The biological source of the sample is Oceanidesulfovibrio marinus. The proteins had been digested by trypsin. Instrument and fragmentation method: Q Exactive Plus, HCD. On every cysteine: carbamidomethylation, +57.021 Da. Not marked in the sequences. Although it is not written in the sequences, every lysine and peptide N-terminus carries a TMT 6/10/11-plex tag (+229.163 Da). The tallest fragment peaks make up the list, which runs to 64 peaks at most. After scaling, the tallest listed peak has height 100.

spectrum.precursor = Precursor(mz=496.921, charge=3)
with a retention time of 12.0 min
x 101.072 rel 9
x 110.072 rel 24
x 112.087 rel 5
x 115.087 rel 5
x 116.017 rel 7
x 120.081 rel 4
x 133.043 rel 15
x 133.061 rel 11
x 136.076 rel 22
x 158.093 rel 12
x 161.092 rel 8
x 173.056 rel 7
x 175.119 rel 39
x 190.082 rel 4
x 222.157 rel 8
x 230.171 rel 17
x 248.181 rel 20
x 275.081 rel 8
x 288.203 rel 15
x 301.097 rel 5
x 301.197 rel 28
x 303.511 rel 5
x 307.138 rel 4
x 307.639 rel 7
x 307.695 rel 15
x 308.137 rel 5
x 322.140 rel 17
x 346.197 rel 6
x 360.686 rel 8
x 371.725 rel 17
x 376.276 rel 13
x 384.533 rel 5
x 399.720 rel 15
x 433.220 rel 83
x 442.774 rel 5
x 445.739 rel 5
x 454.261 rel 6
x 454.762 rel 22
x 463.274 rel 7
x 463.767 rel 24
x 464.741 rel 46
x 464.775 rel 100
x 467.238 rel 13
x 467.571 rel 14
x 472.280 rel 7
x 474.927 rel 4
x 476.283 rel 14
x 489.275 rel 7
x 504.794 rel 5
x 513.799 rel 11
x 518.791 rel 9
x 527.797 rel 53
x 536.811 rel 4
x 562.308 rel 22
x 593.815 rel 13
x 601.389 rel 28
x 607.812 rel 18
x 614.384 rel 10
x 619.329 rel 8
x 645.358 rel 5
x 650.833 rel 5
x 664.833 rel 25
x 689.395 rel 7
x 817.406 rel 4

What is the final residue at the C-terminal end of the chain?
Alanine, symbol A.

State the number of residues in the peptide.
11 residues long.

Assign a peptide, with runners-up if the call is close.
  RLDQPSQCNAA: 95%

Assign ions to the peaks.
527.797 b7^2+, 664.833 b9^2+, 463.767 b6^2+, 454.762 b6-18^2+, 607.812 b8^2+, 371.725 b4^2+, 230.171 intact tag, 133.043 C(cam) immonium, 307.695 b3^2+, 614.384 b3, 518.791 b7-18^2+, 101.072 Q immonium, 161.092 y2, 112.087 R-17 immonium

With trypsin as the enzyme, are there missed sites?
1 skipped, after R1.

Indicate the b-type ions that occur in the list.
b3, b4, b6, b7, b8 and b9.